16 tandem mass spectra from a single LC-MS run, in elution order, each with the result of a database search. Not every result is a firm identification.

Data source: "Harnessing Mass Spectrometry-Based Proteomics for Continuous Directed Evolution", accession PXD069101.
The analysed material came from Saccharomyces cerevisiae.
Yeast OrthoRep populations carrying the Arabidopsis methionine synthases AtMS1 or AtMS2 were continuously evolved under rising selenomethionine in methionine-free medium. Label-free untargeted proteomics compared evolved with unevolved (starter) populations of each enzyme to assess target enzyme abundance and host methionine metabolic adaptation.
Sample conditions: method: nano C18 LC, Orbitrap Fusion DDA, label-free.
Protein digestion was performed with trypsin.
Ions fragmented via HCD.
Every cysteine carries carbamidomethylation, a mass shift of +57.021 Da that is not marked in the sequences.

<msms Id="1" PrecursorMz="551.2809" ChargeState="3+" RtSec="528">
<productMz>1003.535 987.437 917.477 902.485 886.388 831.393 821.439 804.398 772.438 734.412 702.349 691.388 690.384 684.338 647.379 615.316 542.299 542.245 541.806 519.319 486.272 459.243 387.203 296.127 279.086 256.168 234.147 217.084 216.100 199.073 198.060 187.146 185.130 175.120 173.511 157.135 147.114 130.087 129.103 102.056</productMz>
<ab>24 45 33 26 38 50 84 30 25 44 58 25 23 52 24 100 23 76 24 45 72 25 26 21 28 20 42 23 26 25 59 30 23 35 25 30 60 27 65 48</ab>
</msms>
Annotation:
ion	m/z
y1	147.114
y2	234.147
y5	519.319
y6	647.379
y7	734.412
y8	821.439
b3	387.203
b4	486.272
b5	615.316
b6	702.349
b7	831.393
y1-H2O	129.103
y1-NH3	130.087
b6-H2O	684.338
internal AL-CO	157.135
internal AL	185.130
internal ES-H2O	199.073
internal SQ	216.100
internal ES	217.084
imm. E	102.056
Peptide candidates:
* RETVESESSQTALSK [0.99]
Protein match: Elongation factor 2 (EFT1, P32324); Protein positions: 564-578

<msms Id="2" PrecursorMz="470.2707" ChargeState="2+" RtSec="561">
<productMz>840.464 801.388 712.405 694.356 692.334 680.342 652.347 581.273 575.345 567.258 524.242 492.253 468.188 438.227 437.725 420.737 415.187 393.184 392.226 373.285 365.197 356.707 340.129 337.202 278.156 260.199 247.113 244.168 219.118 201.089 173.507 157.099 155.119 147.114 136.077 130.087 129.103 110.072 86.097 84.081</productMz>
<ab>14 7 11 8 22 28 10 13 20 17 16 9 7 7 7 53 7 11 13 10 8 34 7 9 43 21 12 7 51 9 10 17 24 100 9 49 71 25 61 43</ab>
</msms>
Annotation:
ion	m/z
y1	147.114
y2	260.199
y3	373.285
y5	575.345
y6	712.405
y6++	356.707
y7++	392.226
y8	840.464
y8++	420.737
b2	157.099
b4	365.197
b6	567.258
b7	680.342
y1-NH3	130.087
a2	129.103
a4	337.202
a7	652.347
internal HSD	340.129
imm. K-NH3	84.081
imm. L/I	86.097
imm. H	110.072
Peptide candidates:
* VGAHSDLLK [0.99]

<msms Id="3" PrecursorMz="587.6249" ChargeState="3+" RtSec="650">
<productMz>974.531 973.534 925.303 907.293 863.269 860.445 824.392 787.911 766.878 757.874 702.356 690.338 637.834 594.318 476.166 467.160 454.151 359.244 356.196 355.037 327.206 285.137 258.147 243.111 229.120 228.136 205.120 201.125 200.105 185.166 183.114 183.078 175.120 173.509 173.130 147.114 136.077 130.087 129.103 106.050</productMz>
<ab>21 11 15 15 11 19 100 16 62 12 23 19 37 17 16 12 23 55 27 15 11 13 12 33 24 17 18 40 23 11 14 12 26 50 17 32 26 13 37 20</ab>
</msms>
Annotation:
ion	m/z
y1	147.114
y10++	594.318
y11++	637.834
y12++	702.356
y13++	766.878
y14++	824.392
b2	229.120
y1-H2O	129.103
y1-NH3	130.087
y2-H2O	258.147
y13-H2O++	757.874
a2	201.125
Peptide candidates:
* IDEESPRPGQQTFEK [0.90]
Protein match: Hexokinase-2 (HXK2, P04807); Protein positions: 289-303

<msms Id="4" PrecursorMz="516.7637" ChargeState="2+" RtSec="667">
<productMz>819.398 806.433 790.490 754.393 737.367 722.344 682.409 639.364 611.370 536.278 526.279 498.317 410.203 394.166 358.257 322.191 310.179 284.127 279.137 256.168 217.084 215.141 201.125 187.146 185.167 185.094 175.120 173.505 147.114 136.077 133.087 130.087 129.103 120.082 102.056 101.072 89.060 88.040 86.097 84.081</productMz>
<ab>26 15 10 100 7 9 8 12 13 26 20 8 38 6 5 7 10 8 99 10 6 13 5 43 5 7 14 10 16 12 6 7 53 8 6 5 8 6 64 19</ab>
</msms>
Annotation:
ion	m/z
y2	279.137
y3	394.166
b5	526.279
b6	639.364
b7	754.393
b7-NH3	737.367
a6	611.370
imm. L/I	86.097
imm. D	88.040
imm. Y	136.077
Peptide candidates:
* RPASNIDPY [0.45]

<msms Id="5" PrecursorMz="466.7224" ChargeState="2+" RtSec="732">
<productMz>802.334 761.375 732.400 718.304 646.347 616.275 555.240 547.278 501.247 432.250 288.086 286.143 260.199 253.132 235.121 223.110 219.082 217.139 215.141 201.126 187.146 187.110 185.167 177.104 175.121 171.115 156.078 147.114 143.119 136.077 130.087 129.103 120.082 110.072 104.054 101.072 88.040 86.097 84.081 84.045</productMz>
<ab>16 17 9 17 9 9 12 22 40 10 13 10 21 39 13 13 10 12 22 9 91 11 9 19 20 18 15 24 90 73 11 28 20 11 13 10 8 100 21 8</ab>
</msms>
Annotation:
ion	m/z
y1	156.078
y2	253.132
y5	555.240
y6	718.304
b2	215.141
y2-H2O	235.121
a2	187.146
imm. L/I	86.097
imm. M	104.054
imm. H	110.072
imm. Y	136.077
Peptide candidates:
* TLYGMNPH [0.60]

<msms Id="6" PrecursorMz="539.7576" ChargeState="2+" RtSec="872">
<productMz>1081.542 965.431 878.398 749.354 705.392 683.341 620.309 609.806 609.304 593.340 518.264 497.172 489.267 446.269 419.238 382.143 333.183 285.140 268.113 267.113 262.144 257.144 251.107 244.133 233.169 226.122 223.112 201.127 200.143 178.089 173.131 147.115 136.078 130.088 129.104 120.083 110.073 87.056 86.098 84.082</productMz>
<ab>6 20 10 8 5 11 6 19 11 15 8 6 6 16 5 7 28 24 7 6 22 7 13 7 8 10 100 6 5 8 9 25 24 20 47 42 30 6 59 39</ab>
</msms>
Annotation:
ion	m/z
y3	489.267
y4	620.309
y5	749.354
y6	878.398
y7	965.431
b2	201.127
a2	173.131
imm. L/I	86.098
Peptide candidates:
* ISEEMWQR [0.85]
Protein match: Valine--tRNA ligase, mitochondrial (VAS1, P07806); Protein positions: 907-914

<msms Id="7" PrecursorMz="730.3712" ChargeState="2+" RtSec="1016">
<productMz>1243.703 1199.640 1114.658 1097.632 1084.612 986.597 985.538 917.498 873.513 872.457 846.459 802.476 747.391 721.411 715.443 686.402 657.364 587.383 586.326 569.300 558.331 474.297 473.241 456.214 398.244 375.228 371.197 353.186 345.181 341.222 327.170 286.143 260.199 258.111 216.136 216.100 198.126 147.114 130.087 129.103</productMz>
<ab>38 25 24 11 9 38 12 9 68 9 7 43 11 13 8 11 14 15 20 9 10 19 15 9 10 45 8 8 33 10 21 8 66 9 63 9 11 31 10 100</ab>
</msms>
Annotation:
ion	m/z
y1	147.114
y3	341.222
y4	398.244
y6	747.391
y7	846.459
y8	917.498
b4	327.170
y1-H2O	129.103
y1-NH3	130.087
Peptide candidates:
* ATGPSEAVWYGPPK [0.90]
Protein match: NADP-specific glutamate dehydrogenase 1 (GDH1, P07262); Protein positions: 358-371

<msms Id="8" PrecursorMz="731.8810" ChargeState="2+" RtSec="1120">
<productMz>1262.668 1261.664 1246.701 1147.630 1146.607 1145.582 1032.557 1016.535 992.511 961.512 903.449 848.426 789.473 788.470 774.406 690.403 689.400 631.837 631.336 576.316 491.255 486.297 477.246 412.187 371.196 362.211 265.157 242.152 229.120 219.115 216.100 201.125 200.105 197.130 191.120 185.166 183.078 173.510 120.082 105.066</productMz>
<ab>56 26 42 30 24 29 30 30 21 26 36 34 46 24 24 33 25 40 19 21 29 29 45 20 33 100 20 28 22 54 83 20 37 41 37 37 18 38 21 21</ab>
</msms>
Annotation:
ion	m/z
y4	486.297
y7	774.406
y8	903.449
y9	1016.535
y10	1145.582
b2	219.115
a2	191.120
imm. F	120.082
Peptide candidates:
* AFVELENSSPELK [0.99]
Protein match: Small ribosomal subunit protein eS7A (RPS7A, P26786); Protein positions: 23-35

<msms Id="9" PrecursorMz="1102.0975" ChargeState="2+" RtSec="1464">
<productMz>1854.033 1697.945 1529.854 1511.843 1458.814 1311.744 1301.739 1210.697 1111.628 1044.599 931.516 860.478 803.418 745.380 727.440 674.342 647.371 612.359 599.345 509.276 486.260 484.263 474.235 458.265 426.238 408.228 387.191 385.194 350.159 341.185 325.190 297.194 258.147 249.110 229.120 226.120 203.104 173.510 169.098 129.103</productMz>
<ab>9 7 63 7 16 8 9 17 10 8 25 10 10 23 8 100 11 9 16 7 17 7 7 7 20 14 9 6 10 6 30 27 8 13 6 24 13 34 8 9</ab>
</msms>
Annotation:
ion	m/z
y2	249.110
y3	350.159
y7	674.342
y8	745.380
b2	229.120
b4	387.191
b5	486.260
b6	599.345
b7	727.440
b11	1111.628
b12	1210.697
b13	1311.744
b14	1458.814
b15	1529.854
b17	1697.945
b19	1854.033
b13-H2O++	647.371
b15-H2O	1511.843
a5	458.265
internal AP	169.098
internal TT	203.104
internal PAG	226.120
internal TGV	258.147
internal PAGV	325.190
internal PGMV	385.194
internal PAGVT	426.238
internal PGMVV	484.263
Peptide candidates:
* VETGVIKPGMVVTFAPAGVTTE [0.99]
Protein match: Elongation factor 1-alpha (TEF1, P02994); Protein positions: 265-286

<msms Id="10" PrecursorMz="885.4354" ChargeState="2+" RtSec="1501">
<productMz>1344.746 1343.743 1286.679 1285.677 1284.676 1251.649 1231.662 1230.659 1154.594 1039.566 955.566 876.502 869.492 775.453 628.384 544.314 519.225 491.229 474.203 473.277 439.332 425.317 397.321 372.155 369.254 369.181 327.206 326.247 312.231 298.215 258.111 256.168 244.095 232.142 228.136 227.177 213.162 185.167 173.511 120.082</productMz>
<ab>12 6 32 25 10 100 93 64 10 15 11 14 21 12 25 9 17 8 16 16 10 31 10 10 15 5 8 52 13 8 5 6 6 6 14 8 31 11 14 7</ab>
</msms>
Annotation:
ion	m/z
y2	232.142
y6	628.384
y7	775.453
y8	876.502
y9	1039.566
y10	1154.594
y11	1251.649
b3	258.111
b4	372.155
b5	519.225
a5	491.229
internal NFPD	474.203
imm. F	120.082
Peptide candidates:
* AGENFPDYTFPSIVGR [0.99]
Protein match: Actin-related protein 2 (ARP2, P32381); Protein positions: 21-36

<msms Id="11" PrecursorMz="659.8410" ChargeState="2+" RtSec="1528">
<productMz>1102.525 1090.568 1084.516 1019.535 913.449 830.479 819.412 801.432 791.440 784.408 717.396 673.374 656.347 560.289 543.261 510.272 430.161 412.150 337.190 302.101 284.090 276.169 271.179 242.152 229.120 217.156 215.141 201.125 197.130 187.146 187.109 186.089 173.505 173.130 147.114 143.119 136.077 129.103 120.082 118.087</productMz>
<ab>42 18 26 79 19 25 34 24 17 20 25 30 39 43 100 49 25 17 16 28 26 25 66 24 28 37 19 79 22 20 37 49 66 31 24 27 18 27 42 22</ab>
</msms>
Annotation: no ion series assigned
Peptide candidates: no peptide assigned

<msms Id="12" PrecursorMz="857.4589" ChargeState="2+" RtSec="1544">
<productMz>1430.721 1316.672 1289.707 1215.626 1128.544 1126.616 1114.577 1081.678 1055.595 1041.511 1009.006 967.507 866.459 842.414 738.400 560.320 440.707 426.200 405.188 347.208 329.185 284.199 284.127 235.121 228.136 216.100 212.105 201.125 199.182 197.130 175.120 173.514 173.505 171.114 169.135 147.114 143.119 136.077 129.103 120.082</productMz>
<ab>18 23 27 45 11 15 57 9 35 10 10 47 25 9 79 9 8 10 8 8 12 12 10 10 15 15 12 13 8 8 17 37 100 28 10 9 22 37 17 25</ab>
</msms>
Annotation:
ion	m/z
y1	175.120
y3	347.208
y6	738.400
y7	866.459
y8	967.507
y9	1114.577
y10	1215.626
y11	1316.672
y12	1430.721
b2	171.114
b3	284.199
a2	143.119
internal NT	216.100
internal LN	228.136
internal LNT	329.185
imm. F	120.082
Peptide candidates:
* AVLNTTFTQPFFTAR [0.99]
Protein match: Non-selective voltage-gated ion channel 1 (POR1, P04840); Protein positions: 110-124

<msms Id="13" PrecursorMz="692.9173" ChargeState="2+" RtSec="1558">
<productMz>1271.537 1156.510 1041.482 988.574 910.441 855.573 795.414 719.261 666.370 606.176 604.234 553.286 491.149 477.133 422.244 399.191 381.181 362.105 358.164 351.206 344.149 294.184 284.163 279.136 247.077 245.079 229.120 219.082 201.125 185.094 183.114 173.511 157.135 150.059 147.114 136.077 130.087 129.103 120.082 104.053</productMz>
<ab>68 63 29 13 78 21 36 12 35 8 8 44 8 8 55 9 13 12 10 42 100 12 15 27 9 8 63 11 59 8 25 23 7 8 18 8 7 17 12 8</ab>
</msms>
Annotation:
ion	m/z
y1	147.114
y9	855.573
y1-H2O	129.103
y1-NH3	130.087
Peptide candidates:
* SGNTGIGLALIGAIK [0.55]

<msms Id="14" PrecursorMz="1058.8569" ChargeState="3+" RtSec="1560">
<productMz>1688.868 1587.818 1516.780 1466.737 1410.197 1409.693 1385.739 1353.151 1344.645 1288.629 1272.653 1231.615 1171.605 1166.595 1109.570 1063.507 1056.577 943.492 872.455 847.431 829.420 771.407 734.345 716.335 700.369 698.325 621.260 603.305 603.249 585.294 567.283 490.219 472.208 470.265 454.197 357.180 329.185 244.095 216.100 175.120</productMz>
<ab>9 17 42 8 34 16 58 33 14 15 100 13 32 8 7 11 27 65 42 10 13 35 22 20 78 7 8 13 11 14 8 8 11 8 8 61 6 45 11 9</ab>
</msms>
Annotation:
ion	m/z
y21++	1109.570
y22++	1166.595
y24++	1288.629
y25++	1353.151
y26++	1409.693
b2	244.095
b3	357.180
b4	470.265
y25-NH3++	1344.645
a2	216.100
a3	329.185
y26++ M+1	1410.197
Peptide candidates:
* NELIEDENGELTEVEREPGANAIGMVAFK [0.90]
Protein match: Acetyl-CoA carboxylase (ACC1, Q00955); Protein positions: 1540-1568

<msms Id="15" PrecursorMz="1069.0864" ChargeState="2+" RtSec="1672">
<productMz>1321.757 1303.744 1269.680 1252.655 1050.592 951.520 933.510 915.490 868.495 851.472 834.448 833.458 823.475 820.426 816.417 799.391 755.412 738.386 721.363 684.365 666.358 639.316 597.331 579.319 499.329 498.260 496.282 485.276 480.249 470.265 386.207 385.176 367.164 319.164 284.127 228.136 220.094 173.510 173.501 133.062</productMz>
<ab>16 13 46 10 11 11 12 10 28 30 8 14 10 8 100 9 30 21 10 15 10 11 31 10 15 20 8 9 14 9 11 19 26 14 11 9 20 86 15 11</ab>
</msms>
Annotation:
ion	m/z
y1	133.062
y2	220.094
y3	319.164
y8	816.417
y9	915.490
y13	1269.680
b4	386.207
b5	485.276
b8	755.412
b9	868.495
b14	1321.757
y8-NH3	799.391
y13-NH3	1252.655
b7-NH3	639.316
b8-NH3	738.386
b9-NH3	851.472
b14-H2O	1303.744
internal LN	228.136
internal PEG	284.127
internal PEGT	385.176
internal PEGTI	498.260
internal PEGTIV	597.331
Peptide candidates:
* ASLNVGNVLPLGSVPEGTIVSN [0.90]
Protein match: Large ribosomal subunit protein uL2B (RPL2B, P0CX46); Protein positions: 94-115

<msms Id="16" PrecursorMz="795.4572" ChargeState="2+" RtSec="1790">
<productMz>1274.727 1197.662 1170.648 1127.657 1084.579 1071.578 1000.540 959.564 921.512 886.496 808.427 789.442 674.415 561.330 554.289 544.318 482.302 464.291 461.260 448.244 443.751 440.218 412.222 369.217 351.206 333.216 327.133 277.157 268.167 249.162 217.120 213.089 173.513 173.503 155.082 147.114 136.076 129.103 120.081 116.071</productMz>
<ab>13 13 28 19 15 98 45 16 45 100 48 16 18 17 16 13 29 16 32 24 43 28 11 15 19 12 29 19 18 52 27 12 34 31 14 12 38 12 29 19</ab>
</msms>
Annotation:
ion	m/z
y1	116.071
y2	217.120
b8	959.564
b10	1127.657
b11	1274.727
imm. F	120.081
Peptide candidates:
* KLIDLTQFPAFVTP [0.90]